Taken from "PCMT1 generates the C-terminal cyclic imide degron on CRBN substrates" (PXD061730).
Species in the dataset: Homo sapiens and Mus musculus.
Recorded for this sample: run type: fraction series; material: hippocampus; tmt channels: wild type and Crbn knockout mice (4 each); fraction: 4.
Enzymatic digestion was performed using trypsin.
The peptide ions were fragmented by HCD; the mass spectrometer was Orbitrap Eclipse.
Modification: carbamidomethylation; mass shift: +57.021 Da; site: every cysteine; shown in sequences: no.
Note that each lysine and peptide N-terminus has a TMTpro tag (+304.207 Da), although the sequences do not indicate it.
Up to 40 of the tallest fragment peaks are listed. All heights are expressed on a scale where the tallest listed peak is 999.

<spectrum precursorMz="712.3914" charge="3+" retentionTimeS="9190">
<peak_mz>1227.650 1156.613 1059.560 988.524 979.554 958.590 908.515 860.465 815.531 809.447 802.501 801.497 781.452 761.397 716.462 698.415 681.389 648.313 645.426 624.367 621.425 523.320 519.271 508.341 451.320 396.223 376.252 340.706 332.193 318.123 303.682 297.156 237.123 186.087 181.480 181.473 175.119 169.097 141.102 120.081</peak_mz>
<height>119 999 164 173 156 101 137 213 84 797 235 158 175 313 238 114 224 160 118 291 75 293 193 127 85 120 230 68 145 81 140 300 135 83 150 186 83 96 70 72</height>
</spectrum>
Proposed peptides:
#1 AFTGQVAPAQVLEALCR [0.99]
Chemical formula: C88[13C]7H156N24[15N]2O27S
Bond coverage: 14 of 16
Protein match: Hydroxyacylglutathione hydrolase-like protein (Haghl, Q9DB32)
Organism: Mus musculus
Precursor neutral mass: 2134.152 Da
Stretches of unproven order: A14-C16
Labelled peaks: 120.081 [immonium F], 141.102 [AP-CO internal], 169.097 [AP internal], 175.119 [y1], 186.087 [GQ internal], 297.156 [PAQ internal], 318.123 [y2-NH3], 376.252 [b1], 396.223 [QVAP internal], 519.271 [y4], 523.320 [b2], 624.367 [b3], 648.313 [y5], 681.389 [b4], 761.397 [y6], 781.452 [a5], 809.447 [b5], 860.465 [y7], 908.515 [b6], 979.554 [b7], 988.524 [y8], 1059.560 [y9], 1156.613 [y10], 1227.650 [y11]
Looks chimeric with: ALGVAVATGLQTELGK [z=3] - 451.320 [y1], 508.341 [y2], 621.425 [y3], 645.426 [b4], 716.462 [b5], 815.531 [b6]